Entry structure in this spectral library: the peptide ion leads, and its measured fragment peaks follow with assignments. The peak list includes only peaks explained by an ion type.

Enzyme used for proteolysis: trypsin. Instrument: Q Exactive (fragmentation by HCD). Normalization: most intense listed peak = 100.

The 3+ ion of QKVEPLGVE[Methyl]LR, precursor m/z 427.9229
"120.081","25.4" [b2-H2O^2+]
"158.092","13.4" [y1-NH3]
"171.113","9.9" [int LG]
"175.119","52.6" [y1]
"183.149","12.2" [int PL-CO]
"211.145","9.8" [int PL]
"227.103","6.6" [int EP]
"239.149","7.3" [b2-H2O]
"240.134","17.4" [b2-NH3]
"268.166","7.5" [int PLG]
"271.176","13.5" [y2-NH3]
"282.661","10.5" [b5-H2O^2+]
"288.203","12.1" [y2]
"300.155","16.6" [int GVE[Methyl]]
"339.203","13.4" [b3-NH3]
"431.262","36.7" [y3]
"467.260","7.3" [b4-H2O]
"468.246","7.5" [b4-NH3]
"485.273","7.0" [b4]
"530.330","12.1" [y4]
"565.301","7.8" [b5-NH3]
"587.352","100.0" [y5]
"700.433","10.0" [y6]
ID confidence: highly likely

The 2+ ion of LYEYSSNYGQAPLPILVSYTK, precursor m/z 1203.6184
"129.102","19.9" [y1-H2O]
"130.086","9.5" [y1-NH3]
"136.076","100.0" [Y immonium]
"147.113","21.7" [y1]
"183.149","38.1" [int PL-CO]
"202.083","10.3" [int SN]
"211.144","55.9" [int PL]
"223.108","14.4" [int YS-CO]
"230.150","9.8" [y2-H2O]
"247.108","11.8" [int YT-H2O]
"248.161","46.1" [y2]
"249.160","89.4" [a2]
"251.103","22.1" [int YS]
"265.118","23.4" [int YT]
"275.102","9.8" [int YE-H2O]
"277.155","76.1" [b2]
"278.114","9.7" [int NY]
"282.181","11.3" [int APL]
"289.115","9.3" [int SSN]
"293.113","48.6" [int YE]
"308.198","14.4" [int PLP]
"324.228","69.9" [int LPI]
"349.152","9.4" [int YGQ]
"352.151","7.6" [int SYT]
"365.147","8.7" [int SNY]
"406.198","44.0" [b3]
"411.222","20.8" [y3]
"421.281","31.4" [int PLPI]
"423.297","41.1" [int PILV]
"452.177","13.8" [int YSSN]
"456.177","13.6" [int YEY]
"480.245","10.1" [y4-H2O]
"498.256","88.5" [y4]
"510.329","12.3" [int PILVS]
"534.365","30.7" [int PLPIL]
"569.263","7.3" [b4]
"597.325","41.1" [y5]
"633.434","20.7" [int PLPILV]
"710.411","44.2" [y6]
"902.543","7.7" [y8-H2O]
"920.547","85.0" [y8]
"1130.685","62.7" [y10]
"1201.721","27.5" [y11]
"1386.804","21.4" [y13]
ID confidence: almost certain